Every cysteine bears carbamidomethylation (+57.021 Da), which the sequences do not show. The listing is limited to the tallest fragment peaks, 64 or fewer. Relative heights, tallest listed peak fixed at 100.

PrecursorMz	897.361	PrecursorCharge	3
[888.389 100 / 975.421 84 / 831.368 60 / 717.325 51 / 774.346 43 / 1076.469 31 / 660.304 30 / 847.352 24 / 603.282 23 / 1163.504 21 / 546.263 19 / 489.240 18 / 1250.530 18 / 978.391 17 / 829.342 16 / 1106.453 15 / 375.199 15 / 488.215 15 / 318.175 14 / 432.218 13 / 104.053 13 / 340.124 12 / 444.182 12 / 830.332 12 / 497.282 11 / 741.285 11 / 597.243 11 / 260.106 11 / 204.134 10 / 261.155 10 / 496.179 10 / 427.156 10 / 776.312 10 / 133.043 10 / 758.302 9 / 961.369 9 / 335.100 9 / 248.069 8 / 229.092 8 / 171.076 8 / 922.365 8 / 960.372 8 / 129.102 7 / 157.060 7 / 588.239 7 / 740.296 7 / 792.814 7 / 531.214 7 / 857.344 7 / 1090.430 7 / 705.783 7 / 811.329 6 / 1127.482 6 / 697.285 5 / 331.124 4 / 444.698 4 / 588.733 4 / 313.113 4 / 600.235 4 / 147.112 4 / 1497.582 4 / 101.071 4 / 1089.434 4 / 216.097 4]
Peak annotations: {"a2": 101.071, "imm M": 104.053, "y1-H2O": 129.102, "imm C(cam)": 133.043, "y1": 147.112, "y2": 204.134, "int(QS)": 216.097, "int(GGN)": 229.092, "int(SC)": 248.069, "int(MQ)": 260.106, "y3": 261.155, "y4": 318.175, "int(SSC)": 335.100, "b5-NH3": 340.124, "y5": 375.199, "b6-NH3": 427.156, "y6": 432.218, "b6": 444.182, "y14²⁺": 444.698, "y15²⁺": 488.215, "y7": 489.240, "b7": 531.214, "y8": 546.263, "b8-H2O": 600.235, "y9": 603.282, "y10": 660.304, "y19²⁺": 705.783, "y11": 717.325, "y20-H2O²⁺": 740.296, "b10-H2O": 758.302, "y12": 774.346, "b10": 776.312, "y21²⁺": 792.814, "b11-H2O": 829.342, "b11-NH3": 830.332, "y13": 831.368, "b11": 847.352, "y14": 888.389, "y23²⁺": 922.365, "b12-H2O": 960.372, "b12-NH3": 961.369, "y15": 975.421, "b12": 978.391, "y16": 1076.469, "b13": 1106.453, "y17": 1163.504, "y18": 1250.530, "y20": 1497.582}
Top hit: GAGGNSSSSAAMQSSCSSTSGGGGGGGGGGGGGK (near certain)
Mods: only the fixed ones
Theoretical neutral mass: 2689.0689 Da
Explained intensity: 88%
Protein match: Coiled-coil domain-containing protein 6 (CCDC6, Q16204)
Protein positions: 12-45
Organism: Homo sapiens
Precursor neutral mass: 2689.061 Da
Residues whose order the peaks leave open: G1-S6, S8-A10

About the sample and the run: Sample source (organism): Homo sapiens. Which fragmentation method? HCD.